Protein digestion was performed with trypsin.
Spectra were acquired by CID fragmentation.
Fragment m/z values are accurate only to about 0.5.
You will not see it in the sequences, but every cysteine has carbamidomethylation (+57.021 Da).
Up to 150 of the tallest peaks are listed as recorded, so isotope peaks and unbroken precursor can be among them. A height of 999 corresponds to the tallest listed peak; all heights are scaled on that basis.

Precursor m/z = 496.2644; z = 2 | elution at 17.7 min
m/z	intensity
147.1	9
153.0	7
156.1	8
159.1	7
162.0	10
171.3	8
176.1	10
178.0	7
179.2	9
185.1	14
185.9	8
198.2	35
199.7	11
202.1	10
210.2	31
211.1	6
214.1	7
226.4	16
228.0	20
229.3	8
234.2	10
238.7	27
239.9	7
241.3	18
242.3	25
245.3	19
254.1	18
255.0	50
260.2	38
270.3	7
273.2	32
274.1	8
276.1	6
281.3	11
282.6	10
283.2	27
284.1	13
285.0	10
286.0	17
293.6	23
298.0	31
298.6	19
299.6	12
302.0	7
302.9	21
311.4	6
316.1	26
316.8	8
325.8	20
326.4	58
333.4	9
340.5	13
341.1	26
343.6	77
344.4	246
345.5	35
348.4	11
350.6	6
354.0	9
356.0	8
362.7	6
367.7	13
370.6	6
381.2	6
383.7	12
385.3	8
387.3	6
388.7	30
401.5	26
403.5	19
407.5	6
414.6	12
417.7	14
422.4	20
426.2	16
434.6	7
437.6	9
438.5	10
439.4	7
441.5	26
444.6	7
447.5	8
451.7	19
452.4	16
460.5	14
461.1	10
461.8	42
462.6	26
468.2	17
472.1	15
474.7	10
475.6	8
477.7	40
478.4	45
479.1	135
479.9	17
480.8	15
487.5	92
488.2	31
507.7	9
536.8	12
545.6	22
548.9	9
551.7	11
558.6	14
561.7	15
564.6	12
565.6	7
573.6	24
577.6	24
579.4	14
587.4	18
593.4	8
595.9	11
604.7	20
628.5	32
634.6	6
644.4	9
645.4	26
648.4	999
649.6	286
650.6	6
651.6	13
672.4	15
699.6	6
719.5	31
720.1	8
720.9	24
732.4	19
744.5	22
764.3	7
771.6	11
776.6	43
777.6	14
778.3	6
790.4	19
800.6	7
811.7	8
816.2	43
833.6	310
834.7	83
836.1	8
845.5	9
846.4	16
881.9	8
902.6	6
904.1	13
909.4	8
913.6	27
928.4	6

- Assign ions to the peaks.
    260.2 y(2) +LK
  648.4 y(5) +PYQ
  719.5 y(6) +A
  776.6 y(7) +G
  833.6 y(8) +G
  273.2 b(4)
  344.4 b(5) +A
  242.3 y(2)-H2O
  198.2 b(3)-H2O
  487.5 parent-H2O^2+
  649.6 y(5) M+1
  777.6 y(7) M+1
  834.7 y(8) M+1

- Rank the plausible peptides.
  ASGGAPYQLK, confident, 99%

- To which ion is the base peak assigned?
  m/z 648.4 is y(5): the last 5 residues (PYQLK), charge 1+.

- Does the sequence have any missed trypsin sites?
  No missed sites.

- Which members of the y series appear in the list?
  y2, y5, y6, y7 and y8.

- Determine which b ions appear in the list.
  b4 and b5.